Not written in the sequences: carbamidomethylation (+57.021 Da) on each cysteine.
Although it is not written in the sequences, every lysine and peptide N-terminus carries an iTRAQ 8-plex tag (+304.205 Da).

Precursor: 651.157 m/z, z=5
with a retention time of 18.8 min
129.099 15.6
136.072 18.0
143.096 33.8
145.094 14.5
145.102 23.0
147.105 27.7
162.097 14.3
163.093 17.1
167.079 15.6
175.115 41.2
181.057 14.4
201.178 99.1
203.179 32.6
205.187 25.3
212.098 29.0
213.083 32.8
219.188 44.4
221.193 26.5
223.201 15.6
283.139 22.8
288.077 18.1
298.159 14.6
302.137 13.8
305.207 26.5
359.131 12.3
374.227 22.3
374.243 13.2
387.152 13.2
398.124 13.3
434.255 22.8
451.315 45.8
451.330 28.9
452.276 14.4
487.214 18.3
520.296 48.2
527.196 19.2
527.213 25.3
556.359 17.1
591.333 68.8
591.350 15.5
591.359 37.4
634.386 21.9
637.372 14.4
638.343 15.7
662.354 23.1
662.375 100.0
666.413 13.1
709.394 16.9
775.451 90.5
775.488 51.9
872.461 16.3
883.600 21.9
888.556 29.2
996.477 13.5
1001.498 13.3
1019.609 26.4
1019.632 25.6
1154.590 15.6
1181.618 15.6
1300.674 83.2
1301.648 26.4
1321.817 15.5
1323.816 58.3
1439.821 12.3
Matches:
#1 SQAALIQDDGVPNAEDPDIDKK: very likely
Calculated monoisotopic mass: 3250.7449 Da
Matched intensity: 30%
Cleavages seen: 9 of 21
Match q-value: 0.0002
Neutral mass: 3250.749 Da
Peak assignments:
129.099 15.6 unknown
136.072 18.0 unknown
143.096 33.8 unknown
145.094 14.5 unknown
145.102 23.0 unknown
147.105 27.7 unknown
162.097 14.3 unknown
163.093 17.1 unknown
167.079 15.6 unknown
175.115 41.2 unknown
181.057 14.4 unknown
201.178 99.1 unknown
203.179 32.6 unknown
205.187 25.3 unknown
212.098 29.0 unknown
213.083 32.8 unknown
219.188 44.4 unknown
221.193 26.5 unknown
223.201 15.6 unknown
283.139 22.8 internal-PNA
288.077 18.1 unknown
298.159 14.6 unknown
302.137 13.8 unknown
305.207 26.5 intact tag
359.131 12.3 unknown
374.227 22.3 unknown
374.243 13.2 unknown
387.152 13.2 unknown
398.124 13.3 unknown
434.255 22.8 unknown
451.315 45.8 y1
451.330 28.9 unknown
452.276 14.4 unknown
487.214 18.3 unknown
520.296 48.2 b2
527.196 19.2 unknown
527.213 25.3 unknown
556.359 17.1 y4²⁺
591.333 68.8 b3
591.350 15.5 unknown
591.359 37.4 unknown
634.386 21.9 unknown
637.372 14.4 unknown
638.343 15.7 unknown
662.354 23.1 unknown
662.375 100.0 b4
666.413 13.1 unknown
709.394 16.9 unknown
775.451 90.5 b5
775.488 51.9 unknown
872.461 16.3 unknown
883.600 21.9 y2
888.556 29.2 b6
996.477 13.5 unknown
1001.498 13.3 unknown
1019.609 26.4 unknown
1019.632 25.6 unknown
1154.590 15.6 unknown
1181.618 15.6 unknown
1300.674 83.2 unknown
1301.648 26.4 unknown
1321.817 15.5 unknown
1323.816 58.3 y6
1439.821 12.3 unknown

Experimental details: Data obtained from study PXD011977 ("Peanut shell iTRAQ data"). Species sampled: Arachis hypogaea. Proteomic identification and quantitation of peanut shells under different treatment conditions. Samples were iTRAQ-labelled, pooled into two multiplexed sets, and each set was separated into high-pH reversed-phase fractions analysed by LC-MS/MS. Sample conditions: run type: fraction series; material: shell; extract: high-pH reversed-phase peptide fraction; itraq channels: mixed treatment conditions. The peptides come from proteins digested with trypsin. Recorded on TripleTOF 5600.